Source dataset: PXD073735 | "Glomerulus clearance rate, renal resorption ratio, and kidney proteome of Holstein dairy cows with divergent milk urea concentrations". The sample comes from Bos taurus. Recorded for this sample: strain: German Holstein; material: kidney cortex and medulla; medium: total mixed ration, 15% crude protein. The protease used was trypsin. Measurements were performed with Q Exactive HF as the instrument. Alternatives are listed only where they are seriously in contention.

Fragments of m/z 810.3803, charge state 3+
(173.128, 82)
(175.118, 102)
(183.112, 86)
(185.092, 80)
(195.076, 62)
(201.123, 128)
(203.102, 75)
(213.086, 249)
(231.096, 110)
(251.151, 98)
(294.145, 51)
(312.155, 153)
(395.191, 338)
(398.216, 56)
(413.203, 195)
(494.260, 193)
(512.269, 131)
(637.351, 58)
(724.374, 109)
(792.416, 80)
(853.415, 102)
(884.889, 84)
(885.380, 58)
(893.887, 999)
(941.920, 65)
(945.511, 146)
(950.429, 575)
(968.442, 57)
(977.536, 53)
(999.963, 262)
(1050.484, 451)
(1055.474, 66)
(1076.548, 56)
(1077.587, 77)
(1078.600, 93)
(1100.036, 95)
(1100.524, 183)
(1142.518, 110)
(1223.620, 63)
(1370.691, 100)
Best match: no reliable match
Neutral mass: 2428.119 Da